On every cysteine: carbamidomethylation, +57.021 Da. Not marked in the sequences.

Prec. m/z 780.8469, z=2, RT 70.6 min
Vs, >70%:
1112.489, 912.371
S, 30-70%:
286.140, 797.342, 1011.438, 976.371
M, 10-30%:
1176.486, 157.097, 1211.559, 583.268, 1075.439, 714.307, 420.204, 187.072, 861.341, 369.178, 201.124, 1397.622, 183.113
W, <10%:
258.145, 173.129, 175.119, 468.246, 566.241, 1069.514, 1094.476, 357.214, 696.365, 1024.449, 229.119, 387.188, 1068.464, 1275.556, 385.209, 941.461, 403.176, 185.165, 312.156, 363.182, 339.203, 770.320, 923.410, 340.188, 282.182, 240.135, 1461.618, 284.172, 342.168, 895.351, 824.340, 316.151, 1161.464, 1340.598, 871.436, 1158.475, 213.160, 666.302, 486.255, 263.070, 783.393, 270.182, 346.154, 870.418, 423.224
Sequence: VGEVTVDM[Oxidation]MYGGMR
Confidence: very strong
Modifications: oxidation on M8 | Elemental formula: C64H105N17O22S3 | Theoretical neutral mass: 1559.6782 Da | Precursor mass error: +0.7 ppm | Share of listed intensity explained: 80% | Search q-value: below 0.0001 | Observed mass: 1559.679 Da
Identified fragments: 157.097 (b2), 175.119 (y1), 258.145 (a3), 286.140 (b3), 316.151 (int TVD), 346.154 (y3-NH3), 357.214 (a4), 363.182 (y3), 385.209 (b4), 387.188 (int GEVT), 403.176 (y4-NH3), 420.204 (y4), 468.246 (b5-H2O), 486.255 (b5), 566.241 (y5-NH3), 583.268 (y5), 714.307 (y6), 783.393 (b8-CH4SO), 797.342 (y7-CH4SO), 861.341 (y7), 912.371 (y8-CH4SO), 976.371 (y8), 1011.438 (y9-CH4SO), 1075.439 (y9), 1112.489 (y10-CH4SO), 1158.475 (y10-H2O), 1176.486 (y10), 1211.559 (y11-CH4SO), 1275.556 (y11), 1340.598 (y12-CH4SO), 1397.622 (y13-CH4SO), 1461.618 (y13)

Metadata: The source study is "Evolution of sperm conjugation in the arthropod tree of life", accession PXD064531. Proteolysis: trypsin. Spectra were acquired on Orbitrap Fusion Lumos.